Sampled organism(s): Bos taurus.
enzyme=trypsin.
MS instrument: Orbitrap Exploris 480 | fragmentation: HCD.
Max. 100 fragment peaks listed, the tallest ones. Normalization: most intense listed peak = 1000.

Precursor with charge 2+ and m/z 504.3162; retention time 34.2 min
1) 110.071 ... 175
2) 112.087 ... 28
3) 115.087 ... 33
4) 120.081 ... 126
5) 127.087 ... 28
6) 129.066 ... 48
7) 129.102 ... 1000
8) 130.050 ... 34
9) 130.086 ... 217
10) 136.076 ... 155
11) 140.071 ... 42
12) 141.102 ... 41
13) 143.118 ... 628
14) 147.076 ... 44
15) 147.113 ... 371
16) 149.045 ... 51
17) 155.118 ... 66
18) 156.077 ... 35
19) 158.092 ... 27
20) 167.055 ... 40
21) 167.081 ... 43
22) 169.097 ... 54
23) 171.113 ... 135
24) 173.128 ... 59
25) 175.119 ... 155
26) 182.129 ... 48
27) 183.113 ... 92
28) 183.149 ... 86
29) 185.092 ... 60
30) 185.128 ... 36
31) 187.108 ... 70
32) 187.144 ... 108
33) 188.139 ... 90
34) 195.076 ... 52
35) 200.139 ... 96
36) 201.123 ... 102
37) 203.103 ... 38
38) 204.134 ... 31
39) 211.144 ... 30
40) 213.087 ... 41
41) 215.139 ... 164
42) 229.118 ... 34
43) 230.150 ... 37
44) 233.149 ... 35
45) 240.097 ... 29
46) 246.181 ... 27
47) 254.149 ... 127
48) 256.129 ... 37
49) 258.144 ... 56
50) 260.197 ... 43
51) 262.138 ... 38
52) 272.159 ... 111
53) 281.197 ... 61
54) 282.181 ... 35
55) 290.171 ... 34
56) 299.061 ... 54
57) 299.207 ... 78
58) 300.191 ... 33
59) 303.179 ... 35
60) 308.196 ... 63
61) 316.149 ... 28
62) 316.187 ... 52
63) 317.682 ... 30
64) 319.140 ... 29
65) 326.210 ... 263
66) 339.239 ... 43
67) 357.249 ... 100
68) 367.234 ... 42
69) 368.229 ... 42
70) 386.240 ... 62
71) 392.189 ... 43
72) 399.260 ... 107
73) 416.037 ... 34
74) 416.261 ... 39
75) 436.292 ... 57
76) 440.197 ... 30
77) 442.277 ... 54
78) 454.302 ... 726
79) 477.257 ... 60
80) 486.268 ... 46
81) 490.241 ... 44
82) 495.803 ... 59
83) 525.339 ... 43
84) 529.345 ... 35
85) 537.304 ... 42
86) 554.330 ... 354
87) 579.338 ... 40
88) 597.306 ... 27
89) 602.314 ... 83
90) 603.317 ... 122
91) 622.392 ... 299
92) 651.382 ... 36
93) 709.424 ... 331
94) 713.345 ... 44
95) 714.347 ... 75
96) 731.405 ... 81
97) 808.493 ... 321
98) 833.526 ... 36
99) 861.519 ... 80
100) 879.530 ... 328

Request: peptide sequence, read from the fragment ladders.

Precursor (2+) at m/z 504.3162: neutral mass 1006.618 Da.

The y-ion series, read from the C-terminus, with a start of 19.018 (water plus a proton):
y1 147.113: +128.095 = K
y2 260.197: +113.084 = L/I
y3 357.249: +97.052 = P
y4 454.302: +97.053 = P
y5 525.339: +71.037 = A
y6 622.392: +97.053 = P
y7 709.424: +87.032 = S
y8 808.493: +99.069 = V
y9 879.530: +71.037 = A
Delta mass, final y ion to intact peptide (MH+): 128.10 = K

b-ion series, N-terminus onward, starting at 1.007 (a proton):
b2 200.139: +199.132 = a gap consistent with A + K
b3 299.207: +99.068 = V
b4 386.240: +87.033 = S
b6 554.330: +168.090 = a gap consistent with A + P
b7 651.382: +97.052 = P
b9 861.519: +210.137 = a gap consistent with L/I + P
The gap from the last b ion to the whole peptide (MH+, less water) is 128.10, which corresponds to K

The peptide matched here is KAVSPAPPIK; its mass is calculated as 1006.618 Da. The masses do not tell L from I, so that choice is not read from the ladders.

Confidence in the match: 99%
Ions assigned: y1+ = 147.113, y2+ = 260.197, y3+ = 357.249, y4+ = 454.302, y5+ = 525.339, y6+ = 622.392, y7+ = 709.424, y8+ = 808.493, y9+ = 879.530, b2+ = 200.139, b3+ = 299.207, b4+ = 386.240, b6+ = 554.330, b7+ = 651.382, b9+ = 861.519, y1-H2O+ = 129.102, y1-NH3+ = 130.086, y3-H2O+ = 339.239, y4-H2O+ = 436.292, b2-H2O+ = 182.129, b2-NH3+ = 183.113, b3-H2O+ = 281.197, b3-NH3+ = 282.181, b4-H2O+ = 368.229, b6-NH3+ = 537.304, b7-NH3++ = 317.682, b8-NH3+ = 731.405, a9+ = 833.526, parent-NH3++ = 495.803, internal-SPA = 256.129, internal-AVS = 258.144, internal-PPI = 308.196